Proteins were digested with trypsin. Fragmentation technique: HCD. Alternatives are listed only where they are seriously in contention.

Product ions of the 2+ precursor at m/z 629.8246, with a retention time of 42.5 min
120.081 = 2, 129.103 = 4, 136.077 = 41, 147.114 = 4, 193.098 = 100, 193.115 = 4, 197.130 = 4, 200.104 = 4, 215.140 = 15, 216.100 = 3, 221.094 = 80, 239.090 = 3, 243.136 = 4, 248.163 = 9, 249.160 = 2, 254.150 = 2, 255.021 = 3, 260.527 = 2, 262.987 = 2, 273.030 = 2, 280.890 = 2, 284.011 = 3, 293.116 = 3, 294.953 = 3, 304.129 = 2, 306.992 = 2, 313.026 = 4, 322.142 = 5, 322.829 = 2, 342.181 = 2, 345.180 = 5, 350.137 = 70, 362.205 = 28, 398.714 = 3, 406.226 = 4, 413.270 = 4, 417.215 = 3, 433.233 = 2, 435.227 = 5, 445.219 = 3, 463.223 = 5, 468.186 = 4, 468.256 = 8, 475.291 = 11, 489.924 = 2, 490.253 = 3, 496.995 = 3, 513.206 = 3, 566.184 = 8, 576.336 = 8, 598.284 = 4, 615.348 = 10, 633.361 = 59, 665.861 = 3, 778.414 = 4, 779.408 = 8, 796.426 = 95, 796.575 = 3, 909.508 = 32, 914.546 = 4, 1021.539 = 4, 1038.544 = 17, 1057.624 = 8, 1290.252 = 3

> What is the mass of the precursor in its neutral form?
A neutral mass of 1257.635 Da follows from (m/z − 1.00728) × 2.

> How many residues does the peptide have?
Length: 11 residues.

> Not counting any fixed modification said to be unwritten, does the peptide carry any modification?
No modifications to list.

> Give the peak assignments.
193.098 = a2; 796.426 = y7; 221.094 = b2; 350.137 = b3; 633.361 = y6; 136.077 = immonium Y; 909.508 = y8; 362.205 = y3; 1038.544 = y9; 215.140 = internal TI; 475.291 = y4; 615.348 = y6-H2O; 248.163 = y2; 576.336 = y5; 463.223 = b4; 345.180 = y3-NH3; 435.227 = a4; 322.142 = a3; 197.130 = internal TI-H2O; 243.136 = internal EI; 778.414 = y7-H2O; 129.103 = y1-H2O; 147.114 = y1; 293.116 = internal YE; 216.100 = internal NT; 398.714 = y7(2+)

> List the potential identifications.
GYEIYGTINTK
How sure: high

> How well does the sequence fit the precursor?
m/z calculated: 629.8193. Resulting error: +8.4 ppm.